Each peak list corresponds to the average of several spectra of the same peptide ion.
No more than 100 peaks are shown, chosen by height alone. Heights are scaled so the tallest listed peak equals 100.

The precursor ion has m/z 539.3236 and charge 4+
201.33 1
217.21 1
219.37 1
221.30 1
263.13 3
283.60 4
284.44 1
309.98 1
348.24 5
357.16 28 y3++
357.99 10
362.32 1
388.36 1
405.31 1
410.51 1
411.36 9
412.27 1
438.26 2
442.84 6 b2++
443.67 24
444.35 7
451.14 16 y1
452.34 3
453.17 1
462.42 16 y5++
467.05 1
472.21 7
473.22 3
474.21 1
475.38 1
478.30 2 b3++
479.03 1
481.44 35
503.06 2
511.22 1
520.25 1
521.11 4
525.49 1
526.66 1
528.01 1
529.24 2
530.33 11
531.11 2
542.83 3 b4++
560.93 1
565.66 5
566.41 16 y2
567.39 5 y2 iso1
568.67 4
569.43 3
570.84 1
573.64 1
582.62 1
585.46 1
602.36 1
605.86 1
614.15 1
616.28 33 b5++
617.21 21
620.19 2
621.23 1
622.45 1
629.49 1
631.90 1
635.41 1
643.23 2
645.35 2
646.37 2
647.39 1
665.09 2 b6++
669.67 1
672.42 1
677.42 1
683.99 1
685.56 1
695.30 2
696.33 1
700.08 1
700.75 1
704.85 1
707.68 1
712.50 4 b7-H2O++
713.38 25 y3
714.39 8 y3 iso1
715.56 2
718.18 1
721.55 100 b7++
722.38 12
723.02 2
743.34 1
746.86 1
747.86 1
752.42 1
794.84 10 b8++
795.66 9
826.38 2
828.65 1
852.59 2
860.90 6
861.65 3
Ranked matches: {"[+304.2054]-FK[+304.2054]AEFPIFDK[+304.2054]": "confident"}
PTMs: an iTRAQ 8-plex tag on the N-terminus, an iTRAQ 8-plex tag on K2 and an iTRAQ 8-plex tag on K10; Theoretical neutral mass: 2153.2653 Da; Matched intensity: 52%; Bond coverage: 8 of 9

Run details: Organism of origin: Arabidopsis thaliana. Peptides were fragmented with CID. Fragment masses are of low resolution, good to about 0.5 m/z.